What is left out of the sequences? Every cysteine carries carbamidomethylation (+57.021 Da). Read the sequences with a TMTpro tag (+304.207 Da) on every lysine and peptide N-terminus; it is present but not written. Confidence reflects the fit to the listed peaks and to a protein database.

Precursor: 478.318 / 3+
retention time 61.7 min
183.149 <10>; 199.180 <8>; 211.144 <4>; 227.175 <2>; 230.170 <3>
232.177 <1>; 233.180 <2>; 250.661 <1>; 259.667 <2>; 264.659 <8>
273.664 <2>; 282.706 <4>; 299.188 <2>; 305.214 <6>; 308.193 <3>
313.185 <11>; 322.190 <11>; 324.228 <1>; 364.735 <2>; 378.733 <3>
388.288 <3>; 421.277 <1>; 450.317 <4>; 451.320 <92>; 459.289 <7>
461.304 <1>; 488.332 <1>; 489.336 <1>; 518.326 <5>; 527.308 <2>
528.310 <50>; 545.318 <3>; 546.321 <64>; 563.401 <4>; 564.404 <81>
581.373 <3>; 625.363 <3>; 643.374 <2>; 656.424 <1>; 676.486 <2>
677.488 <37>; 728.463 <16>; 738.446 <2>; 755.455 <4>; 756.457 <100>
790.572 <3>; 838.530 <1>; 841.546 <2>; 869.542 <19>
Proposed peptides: {"PGSPIILK": "confident, 99%"}
Modifications: only the fixed ones; Share of listed intensity explained: 86%; Cleavages seen: 6 of 7; Protein match: Plexin-A2 (Plxna2, P70207); Position in protein: 1158-1165; Precursor neutral mass: 1431.932 Da
Peaks accounted for: 183.149 is PI-CO internal, 199.180 is II-CO internal, 211.144 is PI internal, 227.175 is II internal, 282.706 is y2^2+, 305.214 is tag ion, 324.228 is PII internal, 451.320 is y1, 459.289 is b2, 518.326 is a3, 528.310 is b3-H2O, 546.321 is b3, 564.404 is y2, 625.363 is b4-H2O, 643.374 is b4, 677.488 is y3, 728.463 is a5, 738.446 is b5-H2O, 756.457 is b5, 790.572 is y4, 841.546 is a6, 869.542 is b6

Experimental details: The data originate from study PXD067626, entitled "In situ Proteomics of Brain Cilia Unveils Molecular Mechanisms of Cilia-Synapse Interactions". Organism: Mus musculus. Sample details: extract: streptavidin-enriched biotinylated proteins; fraction: fraction 10. Proteins were proteolysed with trypsin. Method used for fragmentation: HCD.